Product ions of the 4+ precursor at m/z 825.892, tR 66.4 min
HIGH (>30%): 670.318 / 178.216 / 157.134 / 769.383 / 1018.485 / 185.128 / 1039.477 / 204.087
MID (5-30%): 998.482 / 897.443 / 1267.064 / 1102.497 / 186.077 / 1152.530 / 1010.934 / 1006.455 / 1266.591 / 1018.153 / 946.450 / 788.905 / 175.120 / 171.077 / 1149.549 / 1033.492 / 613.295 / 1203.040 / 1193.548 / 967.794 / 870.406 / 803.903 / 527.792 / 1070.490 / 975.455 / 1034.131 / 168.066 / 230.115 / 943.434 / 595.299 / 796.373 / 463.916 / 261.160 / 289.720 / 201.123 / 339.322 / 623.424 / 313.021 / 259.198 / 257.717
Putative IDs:
1. ALTDM[Oxidation]QQMRMELERPGGNEVTQVGSTSYR 35%
2. ALTDMQQMRM[Oxidation]ELERPGGNEVTQVGSTSYR 25%
3. ALTDMQQM[Oxidation]RMELERPGGNEVTQVGSTSYR 25%
The fragments leave the site open.
Precursor neutral mass: 3299.539 Da
Peak labels, taking the likeliest candidate: 175.120 (y1), 613.295 (y5), 670.318 (y6), 769.383 (y7), 897.443 (y8), 998.482 (y9), 1039.477 (y27(3+)), 185.128 (b2), 1102.497 (b19(2+)), 1266.591 (b22(2+)), 943.434 (b16-H2O(2+)), 1193.548 (b21-H2O(2+)), 157.134 (a2), 201.123 (VT internal), 230.115 (TQ internal)

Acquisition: The origin of the sample is Macaca mulatta. Experimental condition: material: depleted plasma; health: cortical injury of primary motor cortex; time: 14 days after injury (before second infusion). Protease for the digest: trypsin. Instrument: Orbitrap Fusion Lumos; fragmentation: HCD.